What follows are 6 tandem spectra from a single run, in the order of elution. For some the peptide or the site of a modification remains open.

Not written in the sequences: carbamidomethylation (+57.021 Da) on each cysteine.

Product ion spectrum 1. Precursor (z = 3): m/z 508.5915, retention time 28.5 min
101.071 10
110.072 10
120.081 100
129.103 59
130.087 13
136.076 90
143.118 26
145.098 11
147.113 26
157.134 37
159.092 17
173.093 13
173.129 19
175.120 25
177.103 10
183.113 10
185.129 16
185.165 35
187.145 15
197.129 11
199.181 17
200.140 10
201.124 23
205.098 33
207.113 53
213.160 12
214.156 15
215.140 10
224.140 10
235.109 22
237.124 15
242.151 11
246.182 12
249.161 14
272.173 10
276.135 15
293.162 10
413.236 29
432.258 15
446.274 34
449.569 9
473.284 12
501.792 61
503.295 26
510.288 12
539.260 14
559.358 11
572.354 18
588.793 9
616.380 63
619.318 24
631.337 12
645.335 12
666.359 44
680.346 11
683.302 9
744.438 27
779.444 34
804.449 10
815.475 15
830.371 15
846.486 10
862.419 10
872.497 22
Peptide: AYLVNTGWN[+0.9840]GSGKR
Estimated confidence: likely, 80%
Assigned peaks:
136.076  imm(Y)
207.113  a2
175.120  y1
619.318  y6
235.109  b2
159.092  imm(W)
539.260  y10 2+
645.335  y12 2+
862.419  y8
224.140  y4 2+
588.793  y11 2+

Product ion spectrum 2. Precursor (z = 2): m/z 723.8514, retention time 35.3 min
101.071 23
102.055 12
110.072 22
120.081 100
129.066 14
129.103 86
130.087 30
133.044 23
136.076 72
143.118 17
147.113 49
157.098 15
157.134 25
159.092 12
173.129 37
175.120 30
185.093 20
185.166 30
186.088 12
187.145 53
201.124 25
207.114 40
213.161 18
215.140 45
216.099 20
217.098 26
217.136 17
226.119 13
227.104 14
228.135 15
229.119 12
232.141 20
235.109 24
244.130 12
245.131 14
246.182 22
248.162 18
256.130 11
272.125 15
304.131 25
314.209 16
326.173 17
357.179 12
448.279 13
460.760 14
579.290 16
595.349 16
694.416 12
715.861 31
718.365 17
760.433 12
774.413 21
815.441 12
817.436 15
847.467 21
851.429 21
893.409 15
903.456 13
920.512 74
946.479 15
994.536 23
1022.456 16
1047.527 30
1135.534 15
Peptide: DGVQTEVDEVEVK
Estimated confidence: very likely, 90%
Modified residues: none
Chemical formula: C60H99N15O26
Error: -0.2 ppm
Intensity explained: 22%
Assigned peaks:
129.103  y1-H2O
147.113  y1
1047.527  y9
130.087  y1-NH3
101.071  imm(Q)
246.182  y2
718.365  y6
579.290  y10-H2O 2+
817.436  y7
946.479  y8
272.125  b3
244.130  a3
102.055  imm(E)

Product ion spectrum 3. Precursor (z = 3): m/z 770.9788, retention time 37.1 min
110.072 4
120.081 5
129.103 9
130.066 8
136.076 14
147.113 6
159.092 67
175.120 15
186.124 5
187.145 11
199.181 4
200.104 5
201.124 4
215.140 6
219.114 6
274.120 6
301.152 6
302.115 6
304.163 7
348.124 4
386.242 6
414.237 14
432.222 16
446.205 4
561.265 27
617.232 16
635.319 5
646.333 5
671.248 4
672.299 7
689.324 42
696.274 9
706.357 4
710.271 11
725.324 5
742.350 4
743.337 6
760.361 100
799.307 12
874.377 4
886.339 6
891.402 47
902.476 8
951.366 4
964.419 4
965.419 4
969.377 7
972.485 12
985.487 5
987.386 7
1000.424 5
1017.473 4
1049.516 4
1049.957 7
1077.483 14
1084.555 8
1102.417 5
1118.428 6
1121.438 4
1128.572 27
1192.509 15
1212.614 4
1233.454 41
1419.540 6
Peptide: MGETHDGASTMDWMAQEQER with an M+1 precursor
Estimated confidence: near certain, 99%
Modified residues: none
Chemical formula: C92H140N28O36S3
Intensity explained: 69%
Assigned peaks:
760.361  y6
159.092  imm(W)
891.402  y7
689.324  y5
1233.454  b12
561.265  y4
617.232  b12 2+
432.222  y3
175.120  y1
1192.509  y9
1077.483  y8
799.307  b8
710.271  b13 2+
304.163  y2
969.377  b10-H2O
672.299  y5-NH3
987.386  b10
302.115  int(DW)
743.337  y6-NH3
1419.540  b13
886.339  b9
274.120  int(DW-CO)
1118.428  b11
200.104  int(AQ)
671.248  b6
110.072  imm(H)
742.350  y6-H2O
348.124  int(TMD)
874.377  y7-NH3
446.205  y7 2+

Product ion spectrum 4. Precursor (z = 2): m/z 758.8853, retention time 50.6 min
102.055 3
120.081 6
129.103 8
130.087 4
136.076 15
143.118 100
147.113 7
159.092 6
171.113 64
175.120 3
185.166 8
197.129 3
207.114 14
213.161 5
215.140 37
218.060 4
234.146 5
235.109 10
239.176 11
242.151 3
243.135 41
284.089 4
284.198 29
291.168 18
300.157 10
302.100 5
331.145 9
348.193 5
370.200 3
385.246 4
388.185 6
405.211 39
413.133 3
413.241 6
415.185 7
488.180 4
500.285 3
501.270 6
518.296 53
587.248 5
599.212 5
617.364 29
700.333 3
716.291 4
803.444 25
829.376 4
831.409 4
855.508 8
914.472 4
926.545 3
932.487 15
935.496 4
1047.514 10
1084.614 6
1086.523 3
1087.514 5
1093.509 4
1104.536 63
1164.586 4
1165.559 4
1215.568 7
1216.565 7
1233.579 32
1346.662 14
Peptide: no reliable match

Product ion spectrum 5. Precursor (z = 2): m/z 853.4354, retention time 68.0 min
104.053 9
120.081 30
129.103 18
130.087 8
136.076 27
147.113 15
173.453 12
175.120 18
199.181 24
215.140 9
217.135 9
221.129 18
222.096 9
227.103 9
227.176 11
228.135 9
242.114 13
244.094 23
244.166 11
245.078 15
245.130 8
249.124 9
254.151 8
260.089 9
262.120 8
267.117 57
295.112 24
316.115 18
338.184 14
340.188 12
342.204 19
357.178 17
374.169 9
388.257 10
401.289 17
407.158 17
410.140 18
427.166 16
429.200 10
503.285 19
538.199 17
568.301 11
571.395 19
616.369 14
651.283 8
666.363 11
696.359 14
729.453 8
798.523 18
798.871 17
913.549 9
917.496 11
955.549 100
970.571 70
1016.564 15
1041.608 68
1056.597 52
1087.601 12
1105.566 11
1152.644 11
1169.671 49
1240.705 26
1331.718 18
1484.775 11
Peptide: TSAN[+0.9840]PFAVQEIADTLK
Estimated confidence: likely, 75%
Assigned peaks:
120.081  imm(F)
1331.718  y12
129.103  y1-H2O
1016.564  y9
147.113  y1
242.114  b3-H2O
1087.601  y10
666.363  y12 2+
917.496  y8
130.087  y1-NH3

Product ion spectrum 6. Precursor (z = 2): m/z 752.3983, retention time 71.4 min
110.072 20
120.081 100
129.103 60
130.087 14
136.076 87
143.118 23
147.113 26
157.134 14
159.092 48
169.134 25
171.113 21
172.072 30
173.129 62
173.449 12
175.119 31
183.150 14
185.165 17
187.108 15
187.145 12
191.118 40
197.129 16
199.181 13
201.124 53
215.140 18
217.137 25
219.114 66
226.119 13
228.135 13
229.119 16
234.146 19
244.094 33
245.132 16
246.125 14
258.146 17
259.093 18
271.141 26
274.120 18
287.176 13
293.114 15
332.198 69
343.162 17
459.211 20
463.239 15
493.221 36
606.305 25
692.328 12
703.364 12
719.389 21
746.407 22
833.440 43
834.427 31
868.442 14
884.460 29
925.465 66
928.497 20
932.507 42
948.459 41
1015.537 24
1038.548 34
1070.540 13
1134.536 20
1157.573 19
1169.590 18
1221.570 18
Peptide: FALMIGDYATAISK with an M+3 precursor
Estimated confidence: near certain, 99%
Modified residues: none
Chemical formula: C69H109N15O20S
Intensity explained: 35%
Assigned peaks:
120.081  imm(F)
136.076  imm(Y)
332.198  b3
219.114  b2
925.465  y9
129.103  y1-H2O
191.118  a2
1038.548  y10
147.113  y1
234.146  y2
1169.590  y11
463.239  b4
130.087  y1-NH3
868.442  y8

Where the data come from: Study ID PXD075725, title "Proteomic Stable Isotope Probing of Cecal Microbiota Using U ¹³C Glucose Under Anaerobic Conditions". Sample conditions: organism: mouse cecal microbiota; treatment: 100% U-13C glucose labelling; medium: deoxygenated M9 medium with 0.3 g/L sodium thioglycolate; setting: anaerobic incubation. Digestion protease: trypsin. Spectra were acquired by HCD fragmentation; the instrument was Orbitrap Fusion Lumos.